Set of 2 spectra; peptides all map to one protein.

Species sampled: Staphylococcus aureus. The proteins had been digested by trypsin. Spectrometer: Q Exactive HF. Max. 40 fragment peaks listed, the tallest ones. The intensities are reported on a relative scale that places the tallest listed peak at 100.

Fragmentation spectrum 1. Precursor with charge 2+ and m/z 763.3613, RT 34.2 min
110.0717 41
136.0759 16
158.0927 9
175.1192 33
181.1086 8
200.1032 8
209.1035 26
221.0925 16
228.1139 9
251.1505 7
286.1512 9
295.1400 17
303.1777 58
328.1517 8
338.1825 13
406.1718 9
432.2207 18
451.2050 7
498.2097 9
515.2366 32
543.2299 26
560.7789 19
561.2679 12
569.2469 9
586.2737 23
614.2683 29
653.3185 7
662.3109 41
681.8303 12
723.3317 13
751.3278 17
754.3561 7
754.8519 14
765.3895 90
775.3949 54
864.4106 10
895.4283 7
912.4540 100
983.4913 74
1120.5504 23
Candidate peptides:
  YGGQHAHLTEEQR (confidence 0.99)
Explained peaks:
m/z 175.1192: y1
m/z 303.1777: y2
m/z 432.2207: y3
m/z 561.2679: y4
m/z 662.3109: y5
m/z 775.3949: y6
m/z 912.4540: y7
m/z 983.4913: y8
m/z 1120.5504: y9
m/z 560.7789: y9++
m/z 653.3185: y11++
m/z 681.8303: y12++
m/z 221.0925: b2
m/z 406.1718: b4
m/z 543.2299: b5
m/z 614.2683: b6
m/z 751.3278: b7
m/z 864.4106: b8
m/z 158.0927: y1-NH3
m/z 286.1512: y2-NH3
m/z 895.4283: y7-NH3
m/z 515.2366: a5
m/z 586.2737: a6
m/z 723.3317: a7
m/z 754.3561: precursor-H2O++
m/z 754.8519: precursor-NH3++
m/z 181.1086: internal HA-CO
m/z 209.1035: internal HA
m/z 251.1505: internal HL
m/z 110.0717: Imm-H
m/z 136.0759: Imm-Y

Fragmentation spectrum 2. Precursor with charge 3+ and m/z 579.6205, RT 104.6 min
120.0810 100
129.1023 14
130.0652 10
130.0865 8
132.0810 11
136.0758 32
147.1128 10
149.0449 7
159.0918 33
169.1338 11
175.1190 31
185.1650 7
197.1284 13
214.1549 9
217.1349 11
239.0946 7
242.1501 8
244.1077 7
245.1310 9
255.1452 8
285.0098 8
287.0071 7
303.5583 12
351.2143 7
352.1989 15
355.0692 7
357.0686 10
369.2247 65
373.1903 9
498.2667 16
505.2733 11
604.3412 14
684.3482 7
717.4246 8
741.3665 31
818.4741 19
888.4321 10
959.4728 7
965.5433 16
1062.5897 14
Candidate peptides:
  QIMIYEAFGWEPPR (confidence 0.99)
Explained peaks:
m/z 175.1190: y1
m/z 369.2247: y3
m/z 498.2667: y4
m/z 684.3482: y5
m/z 741.3665: y6
m/z 888.4321: y7
m/z 959.4728: y8
m/z 242.1501: b2
m/z 373.1903: b3
m/z 255.1452: y2-NH3
m/z 351.2143: y3-H2O
m/z 352.1989: y3-NH3
m/z 214.1549: a2
m/z 217.1349: internal IM-CO
m/z 244.1077: internal GW
m/z 245.1310: internal IM
m/z 120.0810: Imm-F
m/z 136.0758: Imm-Y
m/z 159.0918: Imm-W

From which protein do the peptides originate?
Glutamate--tRNA ligase (gltX, P67021).

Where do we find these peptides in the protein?
YGGQHAHLTEEQR (131-143), QIMIYEAFGWEPPR (225-238).

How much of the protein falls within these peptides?
They account for 27 of the protein's 484 residues (6%).